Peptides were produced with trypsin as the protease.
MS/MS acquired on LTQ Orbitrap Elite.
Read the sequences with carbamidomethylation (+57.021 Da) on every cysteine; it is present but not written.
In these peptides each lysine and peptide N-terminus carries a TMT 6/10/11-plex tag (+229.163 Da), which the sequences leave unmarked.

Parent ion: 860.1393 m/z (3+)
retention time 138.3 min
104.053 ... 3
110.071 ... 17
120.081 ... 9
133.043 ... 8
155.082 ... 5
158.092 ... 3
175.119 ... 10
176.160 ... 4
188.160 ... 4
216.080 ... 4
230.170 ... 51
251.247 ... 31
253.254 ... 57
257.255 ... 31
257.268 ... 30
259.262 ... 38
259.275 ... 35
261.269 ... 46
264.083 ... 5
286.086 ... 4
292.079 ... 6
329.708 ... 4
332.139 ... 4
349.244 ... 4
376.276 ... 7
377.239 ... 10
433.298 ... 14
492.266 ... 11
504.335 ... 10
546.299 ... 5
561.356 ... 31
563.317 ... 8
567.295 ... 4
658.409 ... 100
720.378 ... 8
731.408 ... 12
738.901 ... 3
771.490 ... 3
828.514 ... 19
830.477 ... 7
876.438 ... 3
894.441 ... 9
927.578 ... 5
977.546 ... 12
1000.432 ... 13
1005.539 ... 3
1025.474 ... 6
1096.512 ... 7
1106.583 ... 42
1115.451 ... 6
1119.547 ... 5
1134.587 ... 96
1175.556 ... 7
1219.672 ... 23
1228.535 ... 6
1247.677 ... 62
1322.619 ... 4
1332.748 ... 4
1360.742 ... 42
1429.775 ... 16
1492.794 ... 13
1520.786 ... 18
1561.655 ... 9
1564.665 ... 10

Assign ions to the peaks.
376.28 -> y1; 433.30 -> y2; 504.34 -> y3; 561.36 -> y4; 658.41 -> y5; 329.71 -> y5(2+); 771.49 -> y6; 828.51 -> y7; 927.58 -> y8; 1005.54 -> b4; 1134.59 -> b5; 1247.68 -> b6; 1520.79 -> b8; 977.55 -> a4; 1219.67 -> a6; 1492.79 -> a8; 104.05 -> imm. M; 133.04 -> imm. C(cam); 230.17 -> cleaved tag

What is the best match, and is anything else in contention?
KEECEIICMVGLPGAGK (very high)
Likely also present: FWPAVCEHFGVEATGDQGSVR/3 at m/z 860.08, with 175.12 -> y1; 546.30 -> y5; 563.32 -> b2; 731.41 -> b4; 830.48 -> b5; 1119.55 -> b7